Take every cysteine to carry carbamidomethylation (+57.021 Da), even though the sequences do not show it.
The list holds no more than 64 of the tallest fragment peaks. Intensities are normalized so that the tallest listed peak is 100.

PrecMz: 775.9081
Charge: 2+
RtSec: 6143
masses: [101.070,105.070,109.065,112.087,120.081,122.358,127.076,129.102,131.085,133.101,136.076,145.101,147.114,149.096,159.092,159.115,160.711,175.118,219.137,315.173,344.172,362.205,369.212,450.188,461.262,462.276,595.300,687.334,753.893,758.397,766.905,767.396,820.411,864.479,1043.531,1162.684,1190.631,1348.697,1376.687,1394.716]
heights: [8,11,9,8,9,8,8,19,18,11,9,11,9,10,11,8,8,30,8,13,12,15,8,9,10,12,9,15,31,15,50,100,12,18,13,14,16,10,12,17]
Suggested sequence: RTATQEGVISFWR
Posterior probability: 0.98
Modifications: none; Formula: C69H107N21O20; Mass error: +1.0 ppm; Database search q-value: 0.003; Taxon: Saccharomyces cerevisiae; Measured neutral mass: 1549.802 Da
Fragment assignments: imm(Q) at 101.070, imm(R-NH3) at 112.087, imm(F) at 120.081, imm(W) at 159.092, y1 at 175.118, b6²⁺ at 344.172, y4 at 595.300, b6 at 687.334, p-H2O²⁺ at 766.905, p-NH3²⁺ at 767.396, y7 at 864.479, b10 at 1043.531, b11 at 1190.631, a12 at 1348.697, b12 at 1376.687, y12 at 1394.716

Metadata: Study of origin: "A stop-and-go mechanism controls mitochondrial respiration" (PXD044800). The sample was taken from Saccharomyces cerevisiae. Experimental condition: material: mitochondria. Proteolysis: trypsin. The instrument used was Orbitrap Exploris 480.